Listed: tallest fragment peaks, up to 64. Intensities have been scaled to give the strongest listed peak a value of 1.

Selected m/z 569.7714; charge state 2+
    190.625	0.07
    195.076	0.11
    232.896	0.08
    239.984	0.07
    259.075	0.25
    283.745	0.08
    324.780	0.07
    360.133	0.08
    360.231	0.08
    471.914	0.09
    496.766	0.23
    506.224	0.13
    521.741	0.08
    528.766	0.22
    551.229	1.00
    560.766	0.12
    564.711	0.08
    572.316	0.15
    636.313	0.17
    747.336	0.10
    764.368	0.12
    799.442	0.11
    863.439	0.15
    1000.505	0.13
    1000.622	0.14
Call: QM(ox)VQGVM(ox)ASR, very likely, 90%
Elemental formula: C44H79N15O16S2
Calculated mass: 1137.5271 Da
Explained intensity: 30%
Protein match: NfeD protein (nfeD, Q8KE94)
Species: Chlorobaculum tepidum
Measured neutral mass: 1137.528 Da
Fragment assignments: {"b2-NH3": 259.075, "precursor-H2O++": 560.766, "y6-CH4SO": 572.316, "y6": 636.313, "y7-NH3": 747.336, "y7": 764.368, "y8-CH4SO": 799.442, "y8": 863.439}

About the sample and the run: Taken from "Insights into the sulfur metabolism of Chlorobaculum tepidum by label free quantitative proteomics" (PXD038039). Sample species: Chlorobaculum tepidum TLS. Sample conditions: material: whole cell lysate; time: 40 hours post incubation. Enzyme: trypsin. Precursor fragmentation: HCD.